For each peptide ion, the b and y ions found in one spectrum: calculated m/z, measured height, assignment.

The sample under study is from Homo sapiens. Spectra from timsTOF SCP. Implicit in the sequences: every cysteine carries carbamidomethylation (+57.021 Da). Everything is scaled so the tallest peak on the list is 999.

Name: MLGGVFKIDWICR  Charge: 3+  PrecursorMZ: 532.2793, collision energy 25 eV
245.132 434 b2
448.234 956 y3
458.243 356 b5
495.763 747 y7^2
569.297 469 y8^2
618.832 547 y9^2
630.844 417 b11^2
634.313 625 y4
647.342 400 y10^2
675.853 999 y11^2
732.395 469 y12^2
733.407 278 b7
749.340 443 y5
862.424 78 y6
990.519 730 y7

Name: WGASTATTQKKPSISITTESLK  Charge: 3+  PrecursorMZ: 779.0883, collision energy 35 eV
244.108 845 b2
260.197 55 y2
315.145 456 b3
347.229 358 y3
402.177 234 b4
476.271 204 y4
503.225 327 b5
574.262 555 b6
577.319 271 y5
580.807 999 b11^2
588.330 863 y11^2
629.333 444 b12^2
652.377 697 y12^2
675.310 247 b7
678.367 123 y6
716.424 382 y13^2
729.391 419 b14^2
772.907 327 b15^2
776.357 271 b8
780.454 401 y14^2
791.451 592 y7
829.449 191 b16^2
830.978 345 y15^2
878.483 579 y8
879.973 321 b17^2
881.501 413 y16^2
904.416 173 b9
917.020 339 y17^2
967.544 598 y18^2
991.567 333 y9
995.018 333 b19^2
1011.060 395 y19^2
1046.578 216 y20^2
1075.089 419 y21^2
1078.599 136 y10
1095.076 290 b21^2
1175.652 623 y11
1303.747 55 y12

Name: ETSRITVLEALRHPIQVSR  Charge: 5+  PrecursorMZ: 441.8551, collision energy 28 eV
350.211 699 y6^2
361.219 763 y3
474.231 263 b4
489.278 345 y4
515.282 327 b9^2
553.333 944 y9^2
588.852 100 y10^2
602.362 999 y5
607.343 454 b11^2
653.373 472 y11^2
699.415 236 y6
709.915 272 y12^2
836.474 509 y7
900.515 191 b8

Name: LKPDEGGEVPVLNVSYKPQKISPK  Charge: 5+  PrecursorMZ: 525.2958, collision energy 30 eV
244.166 870 y2
331.198 705 y3
399.248 846 y7^2
413.701 846 b8^2
544.827 494 y9^2
572.377 517 y5
583.309 505 b5
588.343 517 y10^2
637.877 294 y11^2
694.898 776 y12^2
697.352 106 b7
751.440 999 y13^2
797.488 905 y7
800.975 247 y14^2
826.394 411 b8
925.463 823 b9
925.583 259 y8
1088.646 435 y9

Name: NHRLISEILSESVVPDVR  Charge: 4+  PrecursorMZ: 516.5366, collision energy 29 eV
243.637 739 y4^2
274.187 616 y2
293.171 551 y5^2
361.209 629 b6^2
389.214 428 y3
408.210 376 b3
425.730 623 b7^2
482.272 954 b8^2
486.267 979 y4
521.294 513 b4
538.814 513 b9^2
582.330 999 b10^2
585.336 694 y5
634.378 240 b5
684.404 474 y6
721.410 227 b6
739.902 240 b13^2
771.436 337 y7
789.436 266 b14^2
850.453 214 b7
963.537 143 b8
1076.621 136 b9
1163.653 136 b10

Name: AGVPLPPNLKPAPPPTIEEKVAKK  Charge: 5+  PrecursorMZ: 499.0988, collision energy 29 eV
325.187 879 b4
472.792 706 y8^2
535.324 597 b6
573.408 130 y5
620.369 890 y11^2
668.895 999 y12^2
831.493 250 y7
1045.625 109 y9

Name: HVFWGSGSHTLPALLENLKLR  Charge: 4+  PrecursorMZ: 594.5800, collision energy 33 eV
265.195 551 y4^2
288.203 365 y2
384.203 800 b3
386.182 538 b7^2
416.298 410 y3
498.228 359 b9^2
529.382 794 y4
548.752 410 b10^2
570.282 455 b4
583.866 403 y10^2
605.294 999 b11^2
627.304 237 b5
643.425 506 y5
689.339 320 b13^2
714.336 122 b6
745.881 327 b14^2
772.468 340 y6
802.423 487 b15^2
885.552 288 y7

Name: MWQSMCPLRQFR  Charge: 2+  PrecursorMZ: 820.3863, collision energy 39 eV
318.127 650 b2
322.187 919 y2
446.186 698 b3
450.246 682 y3
606.347 999 y4
816.484 460 y6
824.289 745 b6
976.515 729 y7

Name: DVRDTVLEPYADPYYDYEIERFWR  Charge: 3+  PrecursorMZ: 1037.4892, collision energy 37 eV
332.688 985 y4^2
371.204 777 b3
453.751 569 y6^2
486.231 736 b4
508.267 652 y3
513.267 347 b9^2
599.804 999 y8^2
799.431 430 b7
868.907 749 y12^2
928.473 666 b8
1038.465 666 b17^2
1043.471 139 y15^2
1091.997 541 y16^2
1313.627 444 y9
1375.635 361 b22^2

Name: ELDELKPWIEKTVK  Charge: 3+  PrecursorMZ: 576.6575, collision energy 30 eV
246.181 394 y2
302.687 428 y5^2
347.229 272 y3
358.161 401 b3
359.229 931 y6^2
413.221 285 b7^2
452.269 591 y7^2
475.324 938 y4
500.795 999 y8^2
564.842 476 y9^2
600.288 353 b5
604.366 360 y5
621.384 598 y10^2
627.324 347 b10^2
685.906 340 y11^2
717.451 449 y6
728.383 360 b6
743.419 965 y12^2
791.430 258 b13^2
799.961 360 y13^2
825.435 197 b7
903.530 238 y7
1000.583 265 y8

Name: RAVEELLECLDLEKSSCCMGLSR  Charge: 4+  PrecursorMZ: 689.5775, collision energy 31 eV
349.695 999 b6^2
406.237 666 b7^2
432.257 379 y4
456.257 629 b4
470.759 749 b8^2
563.297 416 y5
585.299 407 b5
593.262 370 y10^2
657.784 509 y11^2
698.383 916 b6
714.326 490 y12^2
721.371 240 b12^2
723.328 786 y6
771.839 416 y13^2
811.467 407 b7
828.381 527 y14^2
908.396 657 y15^2
940.510 638 b8
972.918 379 y16^2
1057.422 426 y9
1100.541 333 b9

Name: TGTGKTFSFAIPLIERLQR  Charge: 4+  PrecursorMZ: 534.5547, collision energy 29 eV
286.685 948 y4^2
303.178 367 y2
407.748 764 y6^2
416.262 520 y3
464.290 724 y7^2
499.751 856 b10^2
512.817 999 y8^2
546.288 235 b6
569.359 601 y9^2
604.877 907 y10^2
678.411 816 y11^2
693.357 224 b7
701.405 245 y5
721.928 785 y12^2
780.389 367 b8
782.424 347 b15^2
795.462 540 y13^2
814.489 581 y6
845.986 734 y14^2
938.544 204 y16^2
998.494 92 b10
1024.626 693 y8

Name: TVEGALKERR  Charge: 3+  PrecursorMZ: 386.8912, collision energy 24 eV
331.220 376 y2
351.224 717 y5^2
415.254 588 y7^2
460.263 740 y3
479.775 999 y8^2
529.309 917 y9^2
772.479 752 y6

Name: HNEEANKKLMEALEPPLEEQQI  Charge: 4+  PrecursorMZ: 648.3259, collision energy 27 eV
510.194 573 b4
695.274 463 b6
754.880 999 b13^2
819.401 609 b14^2
856.441 292 y7
953.494 268 y8